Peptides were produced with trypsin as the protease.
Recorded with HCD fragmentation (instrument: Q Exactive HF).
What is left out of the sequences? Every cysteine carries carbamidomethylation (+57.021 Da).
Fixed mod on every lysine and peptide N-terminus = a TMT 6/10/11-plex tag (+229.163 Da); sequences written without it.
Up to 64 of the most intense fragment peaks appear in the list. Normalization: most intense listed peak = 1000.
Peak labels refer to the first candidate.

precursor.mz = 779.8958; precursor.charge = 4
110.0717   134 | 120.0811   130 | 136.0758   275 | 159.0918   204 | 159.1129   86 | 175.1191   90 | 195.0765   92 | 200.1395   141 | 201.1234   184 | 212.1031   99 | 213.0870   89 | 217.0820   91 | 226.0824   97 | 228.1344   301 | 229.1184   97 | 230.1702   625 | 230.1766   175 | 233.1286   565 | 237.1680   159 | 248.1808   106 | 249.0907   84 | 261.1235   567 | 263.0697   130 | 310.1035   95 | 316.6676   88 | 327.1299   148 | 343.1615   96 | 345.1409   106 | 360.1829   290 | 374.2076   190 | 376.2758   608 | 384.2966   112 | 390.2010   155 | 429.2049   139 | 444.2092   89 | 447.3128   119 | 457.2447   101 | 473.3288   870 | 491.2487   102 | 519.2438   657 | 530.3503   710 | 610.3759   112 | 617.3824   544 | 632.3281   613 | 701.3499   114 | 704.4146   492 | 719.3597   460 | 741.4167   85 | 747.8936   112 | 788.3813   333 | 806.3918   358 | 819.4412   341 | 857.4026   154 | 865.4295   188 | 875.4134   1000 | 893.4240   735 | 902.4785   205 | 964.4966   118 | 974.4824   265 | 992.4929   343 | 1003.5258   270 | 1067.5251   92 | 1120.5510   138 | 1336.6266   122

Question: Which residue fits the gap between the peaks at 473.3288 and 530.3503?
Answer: Between the peaks lies a gap of 57.0215, matching glycine (G), for which the residue mass is 57.0215.

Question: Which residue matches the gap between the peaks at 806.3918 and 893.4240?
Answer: Gap: 87.0322 | Match: serine (S) | Residue mass: 87.0320

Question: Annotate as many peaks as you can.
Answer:
y1: 376.2758
y2: 473.3288
y2++: 237.1680
y3: 530.3503
y4: 617.3824
y5: 704.4146
y6: 819.4412
y8: 1067.5251
b1: 390.2010
b2: 519.2438
b3: 632.3281
b4: 719.3597
b5: 806.3918
b6: 893.4240
b7: 992.4929
b8: 1120.5510
b10: 1336.6266
y7-CH4SO: 902.4785
y8-CH4SO: 1003.5258
b4-H2O: 701.3499
b5-H2O: 788.3813
b6-H2O: 875.4134
b7-H2O: 974.4824
a2: 491.2487
a6: 865.4295
a7: 964.4966
internal-VQ-CO: 200.1395
internal-LS: 201.1234
internal-TD: 217.0820
internal-VQ: 228.1344
internal-DI: 229.1184
internal-PY-CO: 233.1286
internal-TM(+15.99): 249.0907
internal-PY: 261.1235
internal-M(+15.99)D: 263.0697
internal-QTD-H2O: 327.1299
internal-DIN: 343.1615
internal-QTD: 345.1409
internal-LPY: 374.2076
internal-VQTD: 444.2092
immonium Y: 136.0758
cleaved tag: 230.1702

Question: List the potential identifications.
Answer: CELSSSVQTDINLPYLTM(+15.99)DSSGPK [99%]

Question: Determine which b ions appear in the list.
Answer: b1, b2, b3, b4, b5, b6, b7, b8 and b10.

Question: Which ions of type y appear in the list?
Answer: y1, y2, y3, y4, y5, y6 and y8.